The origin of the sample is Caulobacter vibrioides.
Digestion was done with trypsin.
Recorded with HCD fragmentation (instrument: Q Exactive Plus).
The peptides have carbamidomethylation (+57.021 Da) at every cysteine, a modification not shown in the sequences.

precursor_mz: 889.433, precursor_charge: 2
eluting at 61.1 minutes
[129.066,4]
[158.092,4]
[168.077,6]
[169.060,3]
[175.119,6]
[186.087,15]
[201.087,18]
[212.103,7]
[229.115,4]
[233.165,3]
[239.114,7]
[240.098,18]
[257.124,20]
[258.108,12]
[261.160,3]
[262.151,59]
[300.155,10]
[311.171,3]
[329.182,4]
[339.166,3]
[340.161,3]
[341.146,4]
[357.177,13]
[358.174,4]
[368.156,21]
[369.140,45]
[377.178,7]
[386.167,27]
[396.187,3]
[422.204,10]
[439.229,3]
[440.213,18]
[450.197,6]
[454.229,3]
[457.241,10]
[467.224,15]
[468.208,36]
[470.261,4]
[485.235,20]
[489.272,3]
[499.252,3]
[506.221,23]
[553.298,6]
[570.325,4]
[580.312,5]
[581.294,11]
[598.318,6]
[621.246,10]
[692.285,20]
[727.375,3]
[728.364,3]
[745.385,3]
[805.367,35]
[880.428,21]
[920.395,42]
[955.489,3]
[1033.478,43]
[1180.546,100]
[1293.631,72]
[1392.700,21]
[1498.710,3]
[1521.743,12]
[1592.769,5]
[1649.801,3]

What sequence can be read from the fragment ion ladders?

The precursor ion (m/z 889.433, charge 2+) has a neutral mass of 1776.851 Da.

Reading from the C-terminal end, the y series starts at water plus a proton (19.018):
y1 175.119: +156.101 = R
y2 262.151: +87.032 = S
y3 377.178: +115.027 = D
y4 506.221: +129.043 = E
y5 621.246: +115.025 = D
y6 692.285: +71.039 = A
y7 805.367: +113.082 = L/I
y8 920.395: +115.028 = D
y9 1033.478: +113.083 = L/I
y10 1180.546: +147.068 = F
y11 1293.631: +113.085 = L/I
y12 1392.700: +99.069 = V
y13 1521.743: +129.043 = E
y14 1592.769: +71.026 = A
y15 1649.801: +57.032 = G
End of the y ladder to MH+: 128.06 = Q

For the b series, read from the N-terminus and start from a proton (1.007):
b2 186.087: +185.080 = a gap (could be A + N, or G + Q, in either order)
b3 257.124: +71.037 = A
b4 386.167: +129.043 = E
b5 485.235: +99.068 = V
b6 598.318: +113.083 = L/I
b7 745.385: +147.067 = F

Matched to QGAEVIFLDIADEDSR, 1776.853 Da calc. These steps cannot tell L from I.

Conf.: almost certain
Peak assignments: 129.066 (GA internal); 158.092 (a2); 168.077 (b2-18); 169.060 (b2-17); 175.119 (y1); 186.087 (b2); 201.087 (AE internal); 233.165 (IF-28 internal); 239.114 (b3-18); 240.098 (b3-17); 257.124 (b3); 258.108 (GAE internal); 261.160 (IF internal); 262.151 (y2); 300.155 (AEV internal); 357.177 (GAEV internal); 358.174 (a4); 368.156 (b4-18); 369.140 (b4-17); 377.178 (y3); 386.167 (b4); 457.241 (a5); 467.224 (b5-18); 468.208 (b5-17); 485.235 (b5); 489.272 (EVIF internal); 506.221 (y4); 570.325 (a6); 580.312 (b6-18); 581.294 (b6-17); 598.318 (b6); 621.246 (y5); 692.285 (y6); 727.375 (b7-18); 728.364 (b7-17); 745.385 (b7); 805.367 (y7); 880.428 (prec-18(2+)); 920.395 (y8); 955.489 (b9-18); 1033.478 (y9); 1180.546 (y10); 1293.631 (y11); 1392.700 (y12); 1498.710 (b14-18); 1521.743 (y13); 1592.769 (y14); 1649.801 (y15)